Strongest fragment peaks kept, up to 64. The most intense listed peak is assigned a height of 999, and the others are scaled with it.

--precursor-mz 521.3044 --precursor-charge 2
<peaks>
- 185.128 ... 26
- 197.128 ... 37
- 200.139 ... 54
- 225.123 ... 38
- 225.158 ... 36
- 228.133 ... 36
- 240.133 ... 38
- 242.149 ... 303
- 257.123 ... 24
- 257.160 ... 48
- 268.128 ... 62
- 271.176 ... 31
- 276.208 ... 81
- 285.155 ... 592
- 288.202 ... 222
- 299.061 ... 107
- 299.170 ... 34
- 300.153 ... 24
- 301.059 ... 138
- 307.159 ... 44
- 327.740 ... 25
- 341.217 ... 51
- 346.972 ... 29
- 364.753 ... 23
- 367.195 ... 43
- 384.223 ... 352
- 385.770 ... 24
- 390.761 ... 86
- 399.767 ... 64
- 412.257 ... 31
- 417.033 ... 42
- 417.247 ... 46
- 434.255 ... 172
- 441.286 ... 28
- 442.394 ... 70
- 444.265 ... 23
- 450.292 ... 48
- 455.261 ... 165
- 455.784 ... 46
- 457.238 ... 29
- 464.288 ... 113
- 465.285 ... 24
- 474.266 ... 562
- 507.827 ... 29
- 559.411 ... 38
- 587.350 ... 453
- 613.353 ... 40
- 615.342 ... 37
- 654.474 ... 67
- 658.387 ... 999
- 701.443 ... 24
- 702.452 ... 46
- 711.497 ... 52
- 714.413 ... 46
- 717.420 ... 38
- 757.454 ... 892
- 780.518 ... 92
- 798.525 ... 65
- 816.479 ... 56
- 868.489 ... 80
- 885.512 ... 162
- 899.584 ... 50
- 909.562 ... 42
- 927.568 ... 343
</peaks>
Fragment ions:
y2	288.202
y3	417.247
y4	474.266
y5	587.350
y6	658.387
y7	757.454
y8	885.512
b2	285.155
b3	384.223
b4	455.261
y2-NH3	271.176
y4-NH3	457.238
y8-NH3	868.489
y8-H2O 2+	434.255
b2-NH3	268.128
b3-NH3	367.195
a2	257.160
int(AL)	185.128
int(QV-CO)	200.139
int(QV)	228.133
int(ALG)	242.149
int(QVA)	299.170
int(LGE)	300.153
int(VALG)	341.217
int(QVAL)	412.257
Hits:
  (+43.01)-LQVALGELR | 99%
Modifications: carbamylation on the N-terminus
Backbone bonds with an ion: 7 of 8

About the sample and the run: In terms of species, the sample is from Homo sapiens. Recorded for this sample: strain: BT-474; material: cultured breast cancer cells; extract: full proteome, hydrophilic strong anion exchange fractionation; fraction: 5. The enzyme used for digestion was trypsin. Fragmentation: HCD.